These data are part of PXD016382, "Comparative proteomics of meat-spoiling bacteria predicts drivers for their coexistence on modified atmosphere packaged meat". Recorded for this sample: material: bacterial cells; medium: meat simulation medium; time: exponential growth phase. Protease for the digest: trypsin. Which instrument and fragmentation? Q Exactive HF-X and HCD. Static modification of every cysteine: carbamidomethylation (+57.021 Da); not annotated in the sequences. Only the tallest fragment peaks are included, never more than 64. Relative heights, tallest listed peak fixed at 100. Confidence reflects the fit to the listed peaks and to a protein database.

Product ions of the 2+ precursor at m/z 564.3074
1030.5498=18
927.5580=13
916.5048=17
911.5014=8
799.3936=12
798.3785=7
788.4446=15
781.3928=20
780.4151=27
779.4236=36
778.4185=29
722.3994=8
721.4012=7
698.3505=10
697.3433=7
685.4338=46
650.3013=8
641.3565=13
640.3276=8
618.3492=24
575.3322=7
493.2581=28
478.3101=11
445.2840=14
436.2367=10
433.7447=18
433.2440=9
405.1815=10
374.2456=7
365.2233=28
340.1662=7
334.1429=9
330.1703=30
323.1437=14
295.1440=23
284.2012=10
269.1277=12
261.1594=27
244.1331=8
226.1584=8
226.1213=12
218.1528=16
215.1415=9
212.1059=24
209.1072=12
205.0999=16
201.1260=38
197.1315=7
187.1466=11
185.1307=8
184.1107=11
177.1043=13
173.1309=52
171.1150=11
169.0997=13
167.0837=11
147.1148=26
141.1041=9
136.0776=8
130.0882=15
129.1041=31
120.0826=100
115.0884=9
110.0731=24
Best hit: PNGAFYIFAK (confidence 99%)
Modified residues: none; Chemical formula: C56H78N12O13; Precursor error: +16.9 ppm; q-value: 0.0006
Fragment annotation: 120.08 -> imm F, 201.13 -> y2-NH3, 129.10 -> y1-H2O, 365.22 -> y3, 147.11 -> y1, 212.11 -> b2, 1030.55 -> y9, 916.50 -> y8, 218.15 -> y2, 788.44 -> y6, 130.09 -> y1-NH3, 269.13 -> b3, 184.11 -> a2, 478.31 -> y4, 136.08 -> imm Y, 650.30 -> b6, 340.17 -> b4